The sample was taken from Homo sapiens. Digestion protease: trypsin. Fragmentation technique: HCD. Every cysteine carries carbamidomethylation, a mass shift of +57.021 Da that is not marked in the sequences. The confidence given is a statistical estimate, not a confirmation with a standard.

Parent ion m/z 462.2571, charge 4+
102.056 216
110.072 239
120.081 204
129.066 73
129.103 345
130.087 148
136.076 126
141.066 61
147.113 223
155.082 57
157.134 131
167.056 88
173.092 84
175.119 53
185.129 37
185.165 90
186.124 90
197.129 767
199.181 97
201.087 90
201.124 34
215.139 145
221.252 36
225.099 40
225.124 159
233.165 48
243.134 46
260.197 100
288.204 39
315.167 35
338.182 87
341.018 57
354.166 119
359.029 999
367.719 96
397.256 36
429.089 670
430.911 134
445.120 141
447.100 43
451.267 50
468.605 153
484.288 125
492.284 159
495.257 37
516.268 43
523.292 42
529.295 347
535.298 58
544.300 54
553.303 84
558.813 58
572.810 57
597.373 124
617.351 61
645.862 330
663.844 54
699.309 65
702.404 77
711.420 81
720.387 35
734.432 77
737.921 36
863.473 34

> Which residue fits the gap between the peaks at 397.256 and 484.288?
A residue mass of 87.032, that of serine (S), matches the observed gap of 87.032.

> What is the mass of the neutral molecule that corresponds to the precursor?
In daltons, 1844.999, from (m/z − 1.00728) × 4.

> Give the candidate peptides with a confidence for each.
ELEALGKELEHLSHIK
Estimated confidence: 0.99

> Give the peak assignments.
{"147.113": "y1", "260.197": "y2", "397.256": "y3", "484.288": "y4", "597.373": "y5", "734.432": "y6", "367.719": "y6^2+", "863.473": "y7", "553.303": "y9^2+", "617.351": "y10^2+", "645.862": "y11^2+", "430.911": "y11^3+", "702.404": "y12^2+", "468.605": "y12^3+", "737.921": "y13^2+", "492.284": "y13^3+", "535.298": "y14^3+", "243.134": "b2", "129.103": "y1-18", "130.087": "y1-17", "544.300": "y9-18^2+", "225.124": "b2-18", "354.166": "b3-18", "102.056": "a1", "215.139": "a2", "315.167": "internal-GKE", "338.182": "internal-HLS", "451.267": "internal-LSHI", "110.072": "immonium H"}